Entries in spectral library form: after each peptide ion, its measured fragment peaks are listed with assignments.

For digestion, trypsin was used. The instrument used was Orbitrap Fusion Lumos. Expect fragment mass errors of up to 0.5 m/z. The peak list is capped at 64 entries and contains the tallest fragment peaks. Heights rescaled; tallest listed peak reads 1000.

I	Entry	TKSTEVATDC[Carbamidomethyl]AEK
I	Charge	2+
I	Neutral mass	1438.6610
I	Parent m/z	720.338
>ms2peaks
212.2 52 (b2-H2O), 230.2 129 (b2), 507.2 126 (y4), 524.1 45, 529.0 86, 532.2 47,
538.3 51, 545.4 53, 547.3 86 (b5), 552.4 63, 558.5 57, 564.4 50,
566.3 48, 570.0 44, 572.1 69, 574.4 62, 576.0 47, 583.9 52,
588.3 45, 590.2 47, 592.2 69, 593.2 52, 595.5 71, 600.7 103,
612.9 53, 614.6 184, 615.4 88, 618.3 74, 620.8 44, 622.3 92 (y5),
624.4 104, 626.4 49, 628.5 103, 632.3 66, 638.7 82, 643.0 64,
646.3 114 (b6), 651.4 103, 654.5 60, 657.3 48, 661.5 46, 663.9 51,
669.8 144 (y12^2), 671.9 52, 675.2 67, 679.9 63, 683.5 82, 685.5 47,
689.8 53, 692.6 49, 693.9 54, 702.5 135, 711.5 229 (p-H2O^2), 723.3 107 (y6),
727.5 72, 794.4 257 (y7), 884.4 70, 893.5 215 (y8), 933.5 46 (b9), 1022.5 142 (y9),
1055.6 73, 1123.5 257 (y10), 1192.6 132 (y11-H2O), 1210.6 1000 (y11)
ID confidence: secure, 99%